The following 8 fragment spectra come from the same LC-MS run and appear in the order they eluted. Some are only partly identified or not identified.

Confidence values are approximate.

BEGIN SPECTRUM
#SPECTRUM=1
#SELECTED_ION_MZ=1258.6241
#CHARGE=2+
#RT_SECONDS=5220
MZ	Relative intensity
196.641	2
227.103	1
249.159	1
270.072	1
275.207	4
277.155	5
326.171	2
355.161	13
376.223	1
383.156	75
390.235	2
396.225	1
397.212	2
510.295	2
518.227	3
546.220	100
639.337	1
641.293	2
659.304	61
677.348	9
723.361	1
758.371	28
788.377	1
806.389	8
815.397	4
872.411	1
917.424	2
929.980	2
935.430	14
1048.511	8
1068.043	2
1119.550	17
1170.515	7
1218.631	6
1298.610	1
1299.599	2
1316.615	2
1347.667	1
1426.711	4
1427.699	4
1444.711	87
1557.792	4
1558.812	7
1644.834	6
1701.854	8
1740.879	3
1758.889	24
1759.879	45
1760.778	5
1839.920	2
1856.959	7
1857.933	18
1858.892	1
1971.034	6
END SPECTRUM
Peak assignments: internal PE = 227.10 | internal IY-CO = 249.16 | b(3) = 270.07 | y(2) = 275.21 | internal IY = 277.16 | internal PEV = 326.17 | a(4) = 355.16 | internal YLV = 376.22 | b(4) = 383.16 | y(3) = 390.24 | internal PEVA = 397.21 | internal PEVAI = 510.30 | a(5) = 518.23 | b(5) = 546.22 | internal PEVAIE = 639.34 | b(6)-H2O = 641.29 | b(6) = 659.30 | y(6) = 677.35 | b(7) = 758.37 | y(7)-H2O = 788.38 | y(7) = 806.39 | b(8) = 815.40 | b(9) = 872.41 | y(8)-H2O = 917.42 | y(8) = 935.43 | y(9) = 1048.51 | y(10) = 1119.55 | y(11) = 1218.63 | b(13) = 1298.61 | y(12) = 1347.67 | y(13)-H2O = 1426.71 | y(13)-NH3 = 1427.70 | y(13) = 1444.71 | y(14) = 1557.79 | y(15) = 1644.83 | y(16) = 1701.85 | y(17)-H2O = 1740.88 | y(17) = 1758.89 | y(17) iso1 = 1759.88 | b(18) = 1839.92 | y(18) = 1857.93 | y(19) = 1971.03
Peptide candidates:
1. DN[-17.0265]GIYLVGGSIPEVAIEEGTEDKK	moderate

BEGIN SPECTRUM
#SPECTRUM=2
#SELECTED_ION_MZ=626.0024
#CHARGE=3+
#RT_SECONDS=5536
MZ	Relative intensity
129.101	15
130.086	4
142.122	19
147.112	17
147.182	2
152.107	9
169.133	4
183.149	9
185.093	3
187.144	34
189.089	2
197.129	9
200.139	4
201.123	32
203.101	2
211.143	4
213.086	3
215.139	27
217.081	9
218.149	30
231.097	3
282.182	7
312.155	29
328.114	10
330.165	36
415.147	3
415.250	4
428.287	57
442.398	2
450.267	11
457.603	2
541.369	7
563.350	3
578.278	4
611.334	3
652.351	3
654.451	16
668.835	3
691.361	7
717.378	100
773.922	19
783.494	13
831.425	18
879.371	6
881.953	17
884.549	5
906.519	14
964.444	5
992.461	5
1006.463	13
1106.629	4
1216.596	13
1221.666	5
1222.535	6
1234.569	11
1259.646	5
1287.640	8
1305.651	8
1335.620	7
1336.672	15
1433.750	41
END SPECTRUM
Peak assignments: y(1)-H2O = 129.10 | y(1)-NH3 = 130.09 | y(1) = 147.11 | internal IP-CO = 183.15 | internal PD-CO = 185.09 | a(2) = 187.14 | b(2)-H2O = 197.13 | y(2)-H2O = 200.14 | y(2)-NH3 = 201.12 | internal TE-CO = 203.10 | internal IP = 211.14 | internal PD = 213.09 | b(2) = 215.14 | internal TD = 217.08 | y(2) = 218.15 | internal TE = 231.10 | internal PIA = 282.18 | b(3)-H2O = 312.16 | b(3) = 330.17 | y(4) = 428.29 | y(5) = 541.37 | y(11) 2+ = 611.33 | y(6) = 654.45 | y(13) 2+ = 717.38 | y(14) 2+ = 773.92 | y(7) = 783.49 | y(15) 2+ = 831.43 | b(8) = 879.37 | y(16) 2+ = 881.95 | y(8) = 884.55 | b(9) = 992.46 | y(11) = 1221.67 | b(11) = 1222.54 | b(12) = 1335.62 | y(12) = 1336.67 | y(13) = 1433.75
Peptide candidates:
1. LTDIPDDSLTELLPIAK plus a sodium ion in place of a proton (+21.982 Da), site not determined	strong

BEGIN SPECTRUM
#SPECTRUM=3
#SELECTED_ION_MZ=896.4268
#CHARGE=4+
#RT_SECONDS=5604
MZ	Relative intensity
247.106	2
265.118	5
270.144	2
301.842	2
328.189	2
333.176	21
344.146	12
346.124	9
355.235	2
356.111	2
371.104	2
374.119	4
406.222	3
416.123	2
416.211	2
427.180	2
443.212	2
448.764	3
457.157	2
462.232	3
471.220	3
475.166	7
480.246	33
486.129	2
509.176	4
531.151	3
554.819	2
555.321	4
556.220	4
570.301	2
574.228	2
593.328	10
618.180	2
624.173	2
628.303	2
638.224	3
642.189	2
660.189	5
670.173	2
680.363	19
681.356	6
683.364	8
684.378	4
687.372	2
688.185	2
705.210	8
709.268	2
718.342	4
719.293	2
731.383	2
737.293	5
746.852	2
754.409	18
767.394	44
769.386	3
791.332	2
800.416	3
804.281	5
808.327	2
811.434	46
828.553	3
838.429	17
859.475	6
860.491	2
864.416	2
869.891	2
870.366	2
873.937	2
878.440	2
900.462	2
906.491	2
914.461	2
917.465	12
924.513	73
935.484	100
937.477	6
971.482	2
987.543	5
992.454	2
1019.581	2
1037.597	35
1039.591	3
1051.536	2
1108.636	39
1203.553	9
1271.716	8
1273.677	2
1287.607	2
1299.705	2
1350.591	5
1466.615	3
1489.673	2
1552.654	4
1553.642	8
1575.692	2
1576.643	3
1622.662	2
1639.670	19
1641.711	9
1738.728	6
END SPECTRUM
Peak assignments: internal YT-H2O = 247.11 | internal YT = 265.12 | b(3)-NH3 = 270.14 | internal EVV = 328.19 | y(3) = 333.18 | internal DEV = 344.15 | internal TED = 346.12 | internal LAGI = 355.24 | internal EDE-H2O = 356.11 | internal EDE = 374.12 | b(9) 2+ = 406.22 | internal M[+15.9949]N[-17.0265]GN = 416.12 | b(4) = 416.21 | internal DEVV = 443.21 | y(4)-H2O = 462.23 | internal TEDE = 475.17 | y(4) = 480.25 | b(12) 2+ = 554.82 | y(5) = 593.33 | y(6) = 680.36 | b(7) = 683.36 | b(8) = 754.41 | y(7) = 767.39 | b(9) = 811.43 | y(8) = 838.43 | b(17)-H2O 2+ = 864.42 | y(17) 2+ = 869.89 | b(10)-H2O = 906.49 | b(18)-NH3 2+ = 914.46 | y(9)-H2O = 917.47 | b(10) = 924.51 | y(9) = 935.48 | b(11)-H2O = 1019.58 | b(11) = 1037.60 | b(12) = 1108.64 | y(12) = 1203.55 | b(13) = 1271.72 | y(13) = 1350.59 | y(15) = 1552.65 | y(16)-CH4SO = 1575.69 | y(16)-NH3 = 1622.66 | y(16) = 1639.67 | y(17) = 1738.73
Peptide candidates:
1. KASEGPLAGILAYTEDEVVSSDM[+15.9949]N[-17.0265]GNPASSIFDAK	very weak
2. KASEGPLAGILAYTEDEVVSSDM[+15.9949]NGN[-17.0265]PASSIFDAK	very weak

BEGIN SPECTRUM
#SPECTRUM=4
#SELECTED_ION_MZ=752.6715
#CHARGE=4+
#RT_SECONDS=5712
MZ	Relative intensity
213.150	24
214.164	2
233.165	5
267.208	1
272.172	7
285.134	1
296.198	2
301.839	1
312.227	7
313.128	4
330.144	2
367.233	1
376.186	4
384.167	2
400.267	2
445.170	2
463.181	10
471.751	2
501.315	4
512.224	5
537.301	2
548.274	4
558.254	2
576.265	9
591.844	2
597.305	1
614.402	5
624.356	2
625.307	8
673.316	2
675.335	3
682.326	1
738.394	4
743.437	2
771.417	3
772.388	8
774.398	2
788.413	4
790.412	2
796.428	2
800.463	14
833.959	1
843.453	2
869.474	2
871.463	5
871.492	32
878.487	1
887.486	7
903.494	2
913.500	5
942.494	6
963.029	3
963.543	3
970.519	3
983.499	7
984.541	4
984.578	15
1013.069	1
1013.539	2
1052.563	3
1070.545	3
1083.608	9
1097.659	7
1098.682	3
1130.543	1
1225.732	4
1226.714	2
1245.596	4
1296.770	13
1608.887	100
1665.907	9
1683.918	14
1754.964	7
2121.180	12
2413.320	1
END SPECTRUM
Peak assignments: y(2) = 272.17 | internal PVV = 296.20 | b(3) = 312.23 | internal PVVA = 367.23 | y(3) = 400.27 | internal PSYD = 463.18 | y(4) = 501.32 | internal PSYDL = 576.27 | y(5) = 614.40 | internal PSYDLP = 673.32 | y(6) = 743.44 | b(7) = 774.40 | y(7) = 800.46 | y(15)-NH3 2+ = 833.96 | b(8)-H2O = 869.47 | y(8) = 871.49 | b(8) = 887.49 | y(17) 2+ = 913.50 | y(18) 2+ = 963.03 | b(9) = 984.54 | y(9) = 984.58 | y(20)-NH3 2+ = 1052.56 | b(10) = 1083.61 | y(10) = 1097.66 | y(11) = 1225.73 | y(12) = 1296.77 | y(14)-H2O = 1608.89 | y(15)-H2O = 1665.91 | y(15) = 1683.92 | y(16) = 1754.96 | y(20) = 2121.18
Peptide candidates:
1. VLVPSYDLPVVAAGW[+15.9949]QAQLIAGELTKPR	moderate

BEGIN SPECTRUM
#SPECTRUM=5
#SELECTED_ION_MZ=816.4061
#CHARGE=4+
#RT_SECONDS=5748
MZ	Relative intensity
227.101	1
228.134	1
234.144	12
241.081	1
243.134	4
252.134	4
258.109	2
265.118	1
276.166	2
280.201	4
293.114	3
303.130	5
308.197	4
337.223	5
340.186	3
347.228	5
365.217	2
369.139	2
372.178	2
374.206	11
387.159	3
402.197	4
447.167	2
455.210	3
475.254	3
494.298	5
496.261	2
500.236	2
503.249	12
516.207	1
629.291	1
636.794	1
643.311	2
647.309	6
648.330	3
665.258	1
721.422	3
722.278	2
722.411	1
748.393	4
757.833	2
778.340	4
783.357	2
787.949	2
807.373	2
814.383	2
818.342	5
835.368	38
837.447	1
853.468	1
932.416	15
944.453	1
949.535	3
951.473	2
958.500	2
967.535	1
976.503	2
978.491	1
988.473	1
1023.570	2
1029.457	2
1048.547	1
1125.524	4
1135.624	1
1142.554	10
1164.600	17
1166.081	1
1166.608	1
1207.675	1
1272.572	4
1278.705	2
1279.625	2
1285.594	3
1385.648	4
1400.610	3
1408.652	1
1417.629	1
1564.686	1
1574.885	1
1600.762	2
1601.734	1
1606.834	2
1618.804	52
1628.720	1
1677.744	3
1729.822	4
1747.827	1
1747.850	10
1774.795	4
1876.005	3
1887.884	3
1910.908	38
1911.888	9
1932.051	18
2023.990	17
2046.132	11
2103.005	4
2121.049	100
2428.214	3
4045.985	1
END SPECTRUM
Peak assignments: internal EP = 227.10 | y(2) = 234.14 | b(2) = 243.13 | internal GPP = 252.13 | internal EQ = 258.11 | internal YE-CO = 265.12 | internal YE = 293.11 | internal PPI = 308.20 | internal EPL = 340.19 | y(3) = 347.23 | internal GPPI = 365.22 | b(3) = 372.18 | internal PLY = 374.21 | internal PLED = 455.21 | y(4) = 494.30 | b(4) = 500.24 | internal PLYE = 503.25 | b(5)-H2O = 629.29 | b(5) = 647.31 | y(6) = 722.41 | b(6) = 778.34 | a(7) = 807.37 | b(7)-NH3 = 818.34 | b(7) = 835.37 | b(8) = 932.42 | y(8) = 951.47 | b(9) = 1029.46 | b(10)-NH3 = 1125.52 | b(10) = 1142.55 | y(10) = 1164.60 | y(20) 2+ = 1166.08 | y(11) = 1279.63 | y(12) = 1408.65 | y(14) = 1618.80 | y(15)-H2O = 1729.82 | y(15) = 1747.85 | y(16) = 1910.91 | y(17) = 2023.99 | y(18)-H2O = 2103.01 | y(18) = 2121.05 | y(21) = 2428.21
Peptide candidates:
1. IEEQFMGPPIPLYEPLEDGRNDN[+0.9840]IFISK	weak
2. IEEQFMGPPIPLYEPLEDGRN[+0.9840]DNIFISK	very weak

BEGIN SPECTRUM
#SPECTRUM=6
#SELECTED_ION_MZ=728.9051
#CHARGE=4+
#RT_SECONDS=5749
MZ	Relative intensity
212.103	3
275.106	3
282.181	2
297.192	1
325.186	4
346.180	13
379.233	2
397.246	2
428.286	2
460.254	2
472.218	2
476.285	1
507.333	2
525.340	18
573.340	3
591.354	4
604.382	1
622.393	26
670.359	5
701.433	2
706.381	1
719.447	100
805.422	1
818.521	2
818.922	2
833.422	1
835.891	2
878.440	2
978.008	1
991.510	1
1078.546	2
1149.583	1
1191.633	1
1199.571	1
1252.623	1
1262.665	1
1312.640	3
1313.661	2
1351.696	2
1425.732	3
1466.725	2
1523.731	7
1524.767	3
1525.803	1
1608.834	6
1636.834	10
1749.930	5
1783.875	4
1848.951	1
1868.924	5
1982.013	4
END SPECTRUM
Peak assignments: internal PN = 212.10 | b(3)-CH4SO = 282.18 | internal PNI = 325.19 | b(3) = 346.18 | b(4)-CH4SO = 379.23 | y(4) = 428.29 | internal PPPPA = 460.25 | internal PPPAL = 476.29 | y(5) = 525.34 | internal PPPPAL = 573.34 | y(6) = 622.39 | b(6) = 670.36 | y(7) = 719.45 | a(7) = 805.42 | y(8) = 818.52 | b(7) = 833.42 | b(18) = 1868.92 | b(19) = 1982.01
Peptide candidates:
1. VVM[+15.9949]PNIYASN[+0.9840]GLIHAVDGILVPPPPALK	moderate

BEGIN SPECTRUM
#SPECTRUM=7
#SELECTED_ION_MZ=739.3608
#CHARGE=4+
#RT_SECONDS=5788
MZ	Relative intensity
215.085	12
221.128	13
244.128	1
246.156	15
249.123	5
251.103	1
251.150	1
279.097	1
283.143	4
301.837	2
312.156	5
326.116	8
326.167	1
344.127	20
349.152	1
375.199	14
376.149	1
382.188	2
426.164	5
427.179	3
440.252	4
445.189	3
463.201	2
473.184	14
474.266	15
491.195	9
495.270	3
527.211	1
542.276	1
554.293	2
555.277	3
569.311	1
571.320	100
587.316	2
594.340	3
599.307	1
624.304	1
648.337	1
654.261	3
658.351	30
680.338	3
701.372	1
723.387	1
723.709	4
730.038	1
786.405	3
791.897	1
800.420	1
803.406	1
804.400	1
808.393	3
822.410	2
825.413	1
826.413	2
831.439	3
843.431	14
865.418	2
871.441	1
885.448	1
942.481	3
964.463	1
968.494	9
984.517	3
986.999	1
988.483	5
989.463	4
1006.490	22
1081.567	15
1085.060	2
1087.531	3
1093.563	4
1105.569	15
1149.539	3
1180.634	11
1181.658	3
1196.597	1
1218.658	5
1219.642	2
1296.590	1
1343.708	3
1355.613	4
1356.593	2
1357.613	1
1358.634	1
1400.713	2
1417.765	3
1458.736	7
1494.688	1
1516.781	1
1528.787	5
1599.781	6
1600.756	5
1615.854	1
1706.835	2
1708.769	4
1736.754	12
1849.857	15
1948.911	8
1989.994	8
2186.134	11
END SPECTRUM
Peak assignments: a(2) = 215.09 | internal TF-CO = 221.13 | internal DK = 244.13 | y(2) = 246.16 | internal TF = 249.12 | internal YD-CO = 251.10 | internal HL = 251.15 | internal YD = 279.10 | internal DPV = 312.16 | b(3)-H2O = 326.12 | b(3) = 344.13 | internal YGQ = 349.15 | y(3) = 375.20 | internal YDP = 376.15 | internal PFH = 382.19 | internal FYD = 426.16 | internal DPVD = 427.18 | internal PVDK = 440.25 | a(4) = 463.20 | b(4)-H2O = 473.18 | y(4) = 474.27 | b(4) = 491.20 | internal PFHL = 495.27 | internal TFYD = 527.21 | y(5)-NH3 = 554.29 | y(5) = 571.32 | internal PVDKF = 587.32 | internal PFHLV = 594.34 | b(5) = 654.26 | y(6) = 658.35 | y(7) = 786.41 | y(14)-NH3 2+ = 791.90 | y(14) 2+ = 800.42 | y(8)-H2O = 825.41 | y(8)-NH3 = 826.41 | y(8) = 843.43 | y(17)-NH3 2+ = 987.00 | y(9)-H2O = 988.48 | y(9)-NH3 = 989.46 | y(9) = 1006.49 | y(19)-NH3 2+ = 1085.06 | y(19) 2+ = 1093.56 | y(10) = 1105.57 | y(11) = 1218.66 | b(11) = 1355.61 | b(14) = 1736.75 | b(15) = 1849.86 | b(16) = 1948.91 | y(17) = 1989.99 | y(19) = 2186.13
Peptide candidates:
1. C[+39.9949]VTFYDPVDKFPFHLVYGQSPVEAR	moderate

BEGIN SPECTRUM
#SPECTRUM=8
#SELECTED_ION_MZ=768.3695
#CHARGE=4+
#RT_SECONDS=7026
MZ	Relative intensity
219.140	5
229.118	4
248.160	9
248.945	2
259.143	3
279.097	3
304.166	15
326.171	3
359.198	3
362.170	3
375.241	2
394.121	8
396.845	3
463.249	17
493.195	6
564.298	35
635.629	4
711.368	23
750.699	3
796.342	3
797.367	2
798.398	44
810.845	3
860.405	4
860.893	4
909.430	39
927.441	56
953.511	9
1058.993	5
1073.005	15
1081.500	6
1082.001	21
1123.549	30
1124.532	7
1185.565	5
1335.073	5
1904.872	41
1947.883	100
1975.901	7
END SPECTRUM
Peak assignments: internal DI = 229.12 | y(2) = 248.16 | internal DY = 279.10 | b(3) = 304.17 | internal PVE = 326.17 | y(3)-NH3 = 359.20 | internal FVD = 362.17 | internal DYD = 394.12 | y(4) = 463.25 | y(5) = 564.30 | y(6) = 711.37 | b(7) = 796.34 | y(7) = 798.40 | y(15)-NH3 2+ = 860.41 | b(8) = 909.43 | y(8) = 927.44 | y(19)-NH3 2+ = 1073.01 | y(19) 2+ = 1081.50 | y(10) = 1123.55 | y(17) = 1904.87 | b(17) = 1947.88 | y(18) = 1975.90
Peptide candidates:
1. VGFVDYDIWAPATFVVEPVESFTSQTK plus a potassium ion in place of a proton (+37.956 Da), site not determined	weak

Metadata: Sample source (organism): Sordaria macrospora. Proteins were cut into peptides with trypsin.